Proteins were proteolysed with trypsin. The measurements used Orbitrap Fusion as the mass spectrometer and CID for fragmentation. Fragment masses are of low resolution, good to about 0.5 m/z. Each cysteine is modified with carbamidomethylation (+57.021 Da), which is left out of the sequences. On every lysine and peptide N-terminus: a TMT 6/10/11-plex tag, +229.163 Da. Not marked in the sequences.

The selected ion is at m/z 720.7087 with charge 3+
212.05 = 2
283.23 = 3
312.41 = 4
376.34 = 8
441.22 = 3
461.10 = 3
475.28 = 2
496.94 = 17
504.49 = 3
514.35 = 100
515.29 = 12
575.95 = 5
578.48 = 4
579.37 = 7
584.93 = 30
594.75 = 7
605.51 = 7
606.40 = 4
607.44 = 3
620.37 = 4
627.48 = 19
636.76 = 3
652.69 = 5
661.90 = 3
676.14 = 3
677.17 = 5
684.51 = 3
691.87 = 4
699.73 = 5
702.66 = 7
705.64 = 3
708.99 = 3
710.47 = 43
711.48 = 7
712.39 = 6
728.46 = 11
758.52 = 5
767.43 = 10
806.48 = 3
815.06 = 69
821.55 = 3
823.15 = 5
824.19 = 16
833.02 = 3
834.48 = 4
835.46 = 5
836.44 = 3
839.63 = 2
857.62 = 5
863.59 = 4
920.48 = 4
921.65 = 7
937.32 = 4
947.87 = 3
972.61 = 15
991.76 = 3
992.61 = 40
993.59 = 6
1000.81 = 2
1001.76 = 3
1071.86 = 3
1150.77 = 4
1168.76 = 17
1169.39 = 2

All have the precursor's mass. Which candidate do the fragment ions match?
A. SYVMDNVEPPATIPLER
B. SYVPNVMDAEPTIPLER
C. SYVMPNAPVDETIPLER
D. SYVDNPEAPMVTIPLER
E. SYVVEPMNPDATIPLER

C, SYVMPNAPVDETIPLER.

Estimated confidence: very high, 99%
Peak identities: 514.35: y4, 815.06: b13-H2O 2+, 710.47: b4, 992.61: b7, 584.93: y10 2+, 627.48: y5, 1168.76: y10, 496.94: b7 2+, 824.19: b13 2+, 972.61: y8, 515.29: y4 isotope, 728.46: y6, 767.43: b12 2+, 921.65: b6, 579.37: b3, 857.62: y7, 839.63: y7-H2O